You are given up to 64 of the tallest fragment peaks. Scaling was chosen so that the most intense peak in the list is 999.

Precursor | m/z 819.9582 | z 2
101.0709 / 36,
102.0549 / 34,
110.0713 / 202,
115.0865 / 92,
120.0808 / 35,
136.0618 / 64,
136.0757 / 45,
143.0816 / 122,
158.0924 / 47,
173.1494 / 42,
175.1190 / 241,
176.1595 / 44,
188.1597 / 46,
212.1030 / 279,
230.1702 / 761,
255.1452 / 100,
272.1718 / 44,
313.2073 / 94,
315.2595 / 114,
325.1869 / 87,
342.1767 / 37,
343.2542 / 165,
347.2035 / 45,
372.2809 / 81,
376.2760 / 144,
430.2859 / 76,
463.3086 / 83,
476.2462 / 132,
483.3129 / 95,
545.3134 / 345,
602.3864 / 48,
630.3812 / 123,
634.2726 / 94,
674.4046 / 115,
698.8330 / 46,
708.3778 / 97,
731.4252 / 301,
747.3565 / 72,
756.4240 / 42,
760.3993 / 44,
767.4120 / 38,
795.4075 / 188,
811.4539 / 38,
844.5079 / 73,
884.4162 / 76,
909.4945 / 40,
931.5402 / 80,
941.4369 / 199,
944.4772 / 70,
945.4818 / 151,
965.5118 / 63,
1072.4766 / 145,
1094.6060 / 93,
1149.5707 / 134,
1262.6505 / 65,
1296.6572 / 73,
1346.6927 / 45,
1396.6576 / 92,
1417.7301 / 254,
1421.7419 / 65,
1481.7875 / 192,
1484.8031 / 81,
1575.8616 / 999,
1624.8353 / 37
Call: [TMT6plex]-LSDYSIGPNSK[TMT6plex]
Estimated confidence: secure, 99%
Other contenders: none close
PTMs: a TMT 6/10/11-plex tag on the N-terminus and a TMT 6/10/11-plex tag on K11; Molecular formula: C67[13C]8H121N15[15N]2O23; Calculated mass: 1637.9030 Da; Precursor mass error: -0.7 ppm; Matched intensity: 36%; Order not fixed by the main ion series: P8-N9
Interpreted peaks: imm Y = 136.0757, tag ion = 230.1702, a(1) = 315.2595, b(1) = 343.2542, y(1) = 376.2760, b(2) = 430.2859, y(2) = 463.3086, b(3) = 545.3134, y(4) = 674.4046, b(4) = 708.3778, y(5) = 731.4252, a(5) = 767.4120, b(5) = 795.4075, y(6) = 844.5079, y(7) = 931.5402, b(7) = 965.5118, y(8) = 1094.6060, y(10) = 1296.6572

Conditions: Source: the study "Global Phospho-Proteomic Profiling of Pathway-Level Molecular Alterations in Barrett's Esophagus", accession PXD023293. Organism of origin: Homo sapiens. Recorded for this sample: material: esophageal biopsy; multiplexed: Barrett's esophagus, paired adjacent normal and non-Barrett's control biopsies. The digest was prepared with trypsin. The experiment used Q Exactive HF-X as its mass spectrometer. These are deconvoluted peaks, so an ion of higher charge, the precursor included, can appear at its 1+ m/z.